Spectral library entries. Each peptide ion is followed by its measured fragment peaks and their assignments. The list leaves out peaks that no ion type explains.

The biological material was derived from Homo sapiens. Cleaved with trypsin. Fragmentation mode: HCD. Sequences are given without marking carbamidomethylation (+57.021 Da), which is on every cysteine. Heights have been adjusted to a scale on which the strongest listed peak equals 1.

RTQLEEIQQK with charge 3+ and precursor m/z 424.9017
101.071 <0.104> immonium Q
102.055 <0.382> immonium E
112.087 <0.018> immonium R-NH3
129.102 <0.311> y1-H2O
130.086 <0.113> y1-NH3
147.113 <0.156> y1
193.611 <0.069> b3++
215.139 <0.061> internal LE-CO
225.123 <0.045> internal LE-H2O
241.081 <0.057> internal EE-H2O
242.149 <0.062> internal QL
243.133 <0.044> internal LE
257.161 <0.097> y2-H2O
258.662 <0.018> y4++
259.092 <0.037> internal EE
275.171 <0.149> y2
353.181 <0.066> internal QLE-H2O
358.220 <0.117> a3
370.209 <0.021> internal IQQ
371.192 <0.028> internal QLE
385.219 <0.173> y3-H2O
386.213 <1.000> b3
403.231 <0.112> y3
471.304 <0.275> a4
482.274 <0.082> b4-NH3
499.298 <0.473> b4
516.316 <0.180> y4
611.320 <0.030> b5-NH3
627.348 <0.088> y5-H2O
628.341 <0.239> b5
645.356 <0.314> y5
729.390 <0.035> a6
740.363 <0.031> b6-NH3
756.388 <0.128> y6-H2O
757.383 <0.204> b6
774.399 <0.143> y6
887.481 <0.018> y7
Estimated probability: 99%

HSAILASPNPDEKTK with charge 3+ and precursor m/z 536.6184
102.055 <0.036> immonium E
110.071 <0.508> immonium H
129.102 <0.369> y1-H2O
130.086 <0.119> y1-NH3
147.112 <0.194> y1
157.097 <0.055> internal SP-CO
167.081 <0.116> internal SP-H2O
184.108 <0.120> internal PN-CO
185.092 <0.081> internal SP
212.102 <0.526> internal PN
213.086 <0.067> internal PD
225.098 <0.194> b2
230.146 <0.036> y2-H2O
240.134 <0.082> internal EK-H2O
248.159 <0.053> y2
258.144 <0.052> internal EK
261.655 <0.040> b5++
272.160 <0.043> internal SAI
278.124 <0.032> b3-H2O
296.134 <0.160> b3
297.173 <0.064> b6++
299.135 <0.041> internal SPN
331.684 <0.084> b7-H2O++
340.691 <0.033> b7++
342.129 <0.088> internal PDE
350.185 <0.032> y6-H2O++
359.192 <0.212> y6++
376.253 <0.060> y3
381.223 <0.110> a4
391.207 <0.044> b4-H2O
407.700 <0.035> y7-NH3++
409.219 <0.426> b4
456.226 <0.145> y8-NH3++
464.738 <0.253> y8++
470.222 <0.132> internal PDEK
487.281 <0.039> y4-H2O
488.267 <0.044> y4-NH3
494.308 <0.073> a5
504.295 <0.054> b5-H2O
505.297 <0.156> y4
508.254 <0.076> y9++
522.302 <0.383> b5
530.613 <0.046> parent-H2O+++
565.347 <0.061> a6
571.273 <0.084> internal PDEKT
575.326 <0.081> b6-H2O
593.340 <0.369> b6
620.324 <0.094> y5
652.374 <0.049> a7
662.360 <0.331> b7-H2O
680.372 <0.319> b7
699.363 <0.093> y6-H2O
717.376 <1.000> y6
814.390 <0.087> y7-NH3
831.418 <0.184> y7
891.464 <0.038> b9
911.445 <0.087> y8-NH3
928.470 <0.255> y8
1015.500 <0.051> y9
1086.537 <0.032> y10
Estimated probability: 99%

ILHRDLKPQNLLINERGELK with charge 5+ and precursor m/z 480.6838
101.071 <0.056> immonium Q
102.055 <0.082> immonium E
110.072 <0.123> immonium H
129.102 <1.000> y1-H2O
130.086 <0.399> y1-NH3
147.113 <0.575> y1
199.180 <0.511> a2
227.175 <0.114> b2
242.186 <0.079> y2-H2O
260.197 <0.405> y2
423.228 <0.116> y7++
471.256 <0.064> y8-NH3++
508.620 <0.219> y13+++
536.311 <0.299> y9++
589.013 <0.064> y15+++
592.853 <0.095> y10++
599.838 <0.139> b10-NH3++
608.355 <0.212> b10++
649.873 <0.094> y11++
656.386 <0.057> b11-NH3++
664.885 <0.117> b11++
705.392 <0.063> y12-NH3++
714.068 <0.234> b18+++
721.427 <0.116> b12++
762.425 <0.119> y13++
762.934 <0.154> y13++ 13C
845.440 <0.056> y7
958.523 <0.084> y8
Estimated probability: 99%

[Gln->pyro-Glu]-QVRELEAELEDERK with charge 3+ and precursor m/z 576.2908
101.071 <0.118> immonium Q
102.055 <0.931> immonium E
129.102 <0.705> y1-H2O
130.086 <0.343> y1-NH3
147.113 <0.593> y1
173.092 <0.081> internal EA-CO
183.113 <0.084> a2
201.086 <0.194> internal EA
215.139 <0.220> internal EL-CO
243.134 <0.116> internal EL
303.213 <0.152> y2
329.661 <0.102> y5-H2O++
369.693 <0.100> b6++
395.208 <0.357> y6++
432.255 <0.393> y3
450.725 <0.113> y7-H2O++
459.732 <0.073> y7++
469.733 <0.074> b8++
495.250 <0.166> y8++
496.251 <0.192> b4
530.217 <0.079> internal EDER
547.284 <0.485> y4
570.288 <0.085> parent-H2O+++
609.336 <0.415> b5
658.311 <0.176> y5-H2O
676.325 <0.905> y5
738.377 <0.978> b6
781.417 <0.112> a7
789.410 <0.583> y6
809.411 <0.691> b7
900.434 <0.120> y7-H2O
918.446 <0.146> y7
938.458 <1.000> b8
989.483 <0.165> y8
1051.537 <0.110> b9
Estimated probability: 99%